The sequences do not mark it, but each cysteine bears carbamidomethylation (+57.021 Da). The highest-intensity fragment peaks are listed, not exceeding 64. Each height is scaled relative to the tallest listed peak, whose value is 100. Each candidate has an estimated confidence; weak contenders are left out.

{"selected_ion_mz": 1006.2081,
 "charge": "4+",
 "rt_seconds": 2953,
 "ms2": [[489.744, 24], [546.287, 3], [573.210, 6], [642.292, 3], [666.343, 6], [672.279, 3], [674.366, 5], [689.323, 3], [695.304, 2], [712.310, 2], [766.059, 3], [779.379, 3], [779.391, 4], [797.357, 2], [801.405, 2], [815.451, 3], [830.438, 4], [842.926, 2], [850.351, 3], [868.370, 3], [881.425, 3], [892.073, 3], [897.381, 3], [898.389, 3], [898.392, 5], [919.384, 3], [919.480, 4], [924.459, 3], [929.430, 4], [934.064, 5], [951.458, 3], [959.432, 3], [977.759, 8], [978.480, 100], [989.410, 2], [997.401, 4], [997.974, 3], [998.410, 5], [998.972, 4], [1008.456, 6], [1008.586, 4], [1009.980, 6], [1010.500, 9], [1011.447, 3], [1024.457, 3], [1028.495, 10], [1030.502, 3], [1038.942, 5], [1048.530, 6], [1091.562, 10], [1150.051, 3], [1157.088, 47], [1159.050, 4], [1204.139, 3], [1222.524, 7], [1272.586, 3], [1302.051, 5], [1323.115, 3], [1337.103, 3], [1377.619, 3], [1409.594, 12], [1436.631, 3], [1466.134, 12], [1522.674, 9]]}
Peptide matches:
- FIHVSTDEVYGETDEDASVGNHEASQLLPTNPYSATK - fairly confident, 90%
Molecular formula: C174H261N45O65
Intensity explained: 55%
Backbone bonds with an ion: 14 of 36
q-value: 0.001
Assigned peaks:
489.744: y9(2+)
546.287: y10(2+)
666.343: y6
797.357: b14(2+)
801.405: y15-H2O(2+)
868.370: b24(3+)
881.425: y8
897.381: b25(3+)
919.384: b16(2+)
929.430: b8
977.759: b27(3+)
978.480: y9
989.410: b18-H2O(2+)
998.410: b18(2+)
1028.495: b9
1038.942: b19-H2O(2+)
1091.562: y10
1272.586: y24(2+)
1302.051: b24(2+)
1323.115: y25(2+)
1377.619: b12
1409.594: b26(2+)
1466.134: b27(2+)
1522.674: b28(2+)

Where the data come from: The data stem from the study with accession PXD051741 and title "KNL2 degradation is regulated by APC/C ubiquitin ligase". The sample comes from Arabidopsis thaliana. The study asks how the kinetochore protein KNL2 is degraded in Arabidopsis and tests the role of the APC/C ubiquitin ligase. Tagged KNL2 was affinity-purified from Arabidopsis suspension cells, and the co-purified proteins were identified by gel-based LC-MS/MS to find interaction partners, including ubiquitin-pathway proteins. Experimental condition: extract: IgG bead affinity purification, in-gel tryptic digest. The proteins were cleaved with trypsin. Note that the instrument was maXis.